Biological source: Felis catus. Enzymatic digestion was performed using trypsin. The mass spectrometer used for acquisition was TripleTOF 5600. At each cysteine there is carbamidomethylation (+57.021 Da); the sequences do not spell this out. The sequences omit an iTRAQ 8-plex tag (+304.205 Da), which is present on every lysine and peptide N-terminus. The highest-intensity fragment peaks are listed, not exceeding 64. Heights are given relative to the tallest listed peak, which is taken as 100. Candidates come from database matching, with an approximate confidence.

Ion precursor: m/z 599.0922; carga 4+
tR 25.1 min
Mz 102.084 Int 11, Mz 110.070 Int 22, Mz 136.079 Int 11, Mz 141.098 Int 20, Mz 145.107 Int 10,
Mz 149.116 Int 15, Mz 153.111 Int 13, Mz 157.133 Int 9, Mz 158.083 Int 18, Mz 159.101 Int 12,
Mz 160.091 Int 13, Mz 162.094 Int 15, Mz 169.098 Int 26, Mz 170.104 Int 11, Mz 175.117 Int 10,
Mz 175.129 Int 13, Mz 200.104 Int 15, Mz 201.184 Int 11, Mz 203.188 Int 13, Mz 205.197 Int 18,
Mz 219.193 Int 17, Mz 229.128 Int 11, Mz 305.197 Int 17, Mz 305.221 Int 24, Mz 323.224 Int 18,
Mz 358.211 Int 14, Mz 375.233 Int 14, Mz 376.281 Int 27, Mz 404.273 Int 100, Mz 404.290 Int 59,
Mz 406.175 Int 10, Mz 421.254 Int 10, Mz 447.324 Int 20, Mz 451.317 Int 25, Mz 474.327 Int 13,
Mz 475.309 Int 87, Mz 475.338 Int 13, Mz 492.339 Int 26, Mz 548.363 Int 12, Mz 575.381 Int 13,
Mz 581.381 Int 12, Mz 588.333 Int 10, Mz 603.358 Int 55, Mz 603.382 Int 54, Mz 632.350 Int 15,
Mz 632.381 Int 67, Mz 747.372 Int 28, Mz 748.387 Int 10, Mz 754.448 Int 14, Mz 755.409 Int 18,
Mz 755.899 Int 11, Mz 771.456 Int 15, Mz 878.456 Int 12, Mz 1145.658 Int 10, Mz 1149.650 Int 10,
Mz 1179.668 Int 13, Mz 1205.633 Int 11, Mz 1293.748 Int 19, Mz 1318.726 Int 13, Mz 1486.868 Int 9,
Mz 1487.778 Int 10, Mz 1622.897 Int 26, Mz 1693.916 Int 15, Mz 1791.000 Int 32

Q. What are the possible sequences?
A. VAQPAITDNKDGTVTVR
Conf.: 99%

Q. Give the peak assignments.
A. 632.381 [y6], 603.382 [b3], 1791.000 [y14], 376.281 [a1], 1622.897 [y12], 447.324 [a2], 1293.748 [y9], 755.409 [y11^2+], 1693.916 [y13], 771.456 [b5], 375.233 [y3], 754.448 [b5-NH3], 358.211 [y3-NH3], 575.381 [a3], 175.117 [y1]

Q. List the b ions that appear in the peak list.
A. b3 and b5.

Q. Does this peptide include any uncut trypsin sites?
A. 1 in total, after K10.

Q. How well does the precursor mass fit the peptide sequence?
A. A theoretical m/z of 599.0957 puts the error at -5.8 ppm.

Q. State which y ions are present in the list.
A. y1, y3, y6, y9, y11, y12, y13 and y14.